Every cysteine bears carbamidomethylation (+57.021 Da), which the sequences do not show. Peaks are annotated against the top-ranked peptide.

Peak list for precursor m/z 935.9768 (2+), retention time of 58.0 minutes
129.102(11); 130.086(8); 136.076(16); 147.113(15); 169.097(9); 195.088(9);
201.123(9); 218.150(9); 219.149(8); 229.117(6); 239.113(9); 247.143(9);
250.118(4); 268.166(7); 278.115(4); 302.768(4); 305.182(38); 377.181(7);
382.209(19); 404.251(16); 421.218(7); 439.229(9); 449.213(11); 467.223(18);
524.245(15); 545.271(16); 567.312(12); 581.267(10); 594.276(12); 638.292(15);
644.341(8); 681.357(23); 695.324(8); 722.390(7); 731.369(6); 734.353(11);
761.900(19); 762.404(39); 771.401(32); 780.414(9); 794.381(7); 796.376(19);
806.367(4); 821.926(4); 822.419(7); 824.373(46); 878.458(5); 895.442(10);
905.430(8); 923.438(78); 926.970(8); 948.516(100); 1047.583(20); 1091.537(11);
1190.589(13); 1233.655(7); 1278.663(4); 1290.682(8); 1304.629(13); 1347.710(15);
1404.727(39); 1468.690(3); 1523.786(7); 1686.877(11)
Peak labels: 147.113 -> y1; 218.150 -> y2; 305.182 -> y3; 404.251 -> y4; 567.312 -> y5; 681.357 -> y6; 780.414 -> y7; 948.516 -> y9; 1047.583 -> y10; 1233.655 -> y11; 1290.682 -> y12; 1347.710 -> y13; 1404.727 -> y14; 771.401 -> y15++; 821.926 -> y16++; 878.458 -> y17++; 229.117 -> b2; 467.223 -> b4; 524.245 -> b5; 581.267 -> b6; 638.292 -> b7; 824.373 -> b8; 923.438 -> b9; 1091.537 -> b11; 1190.589 -> b12; 1304.629 -> b13; 734.353 -> b14++; 129.102 -> y1-H2O; 130.086 -> y1-NH3; 762.404 -> y7-H2O; 1523.786 -> y15-H2O; 449.213 -> b4-H2O; 806.367 -> b8-H2O; 905.430 -> b9-H2O; 201.123 -> a2; 439.229 -> a4; 796.376 -> a8; 895.442 -> a9; 926.970 -> prec-H2O++; 169.097 -> int PA; 195.088 -> int HG; 239.113 -> int TH; 250.118 -> int NY-CO; 268.166 -> int VPA; 278.115 -> int NY; 377.181 -> int VNY; 382.209 -> int PAVN; 545.271 -> int PAVNY; 644.341 -> int PAVNYV; 136.076 -> imm Y
Potential peptides:
1. DLTHGGGWVPAVNYVSAK: 0.99
Formula: C85H127N23O25; Bonds covered: 16 of 17; Protein match: Bent, isoform F (bt, D1YSG0); Organism: Drosophila melanogaster; Order not shown by the fragments: P10-A11

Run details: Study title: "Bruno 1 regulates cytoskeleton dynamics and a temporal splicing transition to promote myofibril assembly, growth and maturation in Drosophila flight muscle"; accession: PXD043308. The sample material stems from Drosophila melanogaster. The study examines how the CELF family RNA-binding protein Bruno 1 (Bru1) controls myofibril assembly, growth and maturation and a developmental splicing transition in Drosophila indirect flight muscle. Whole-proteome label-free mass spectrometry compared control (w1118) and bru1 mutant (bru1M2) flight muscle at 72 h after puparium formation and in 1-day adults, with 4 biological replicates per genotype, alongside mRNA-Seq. Recorded for this sample: material: flight muscle. Protease for the digest: trypsin. The peptide ions were fragmented by HCD; the mass spectrometer was Q Exactive HF.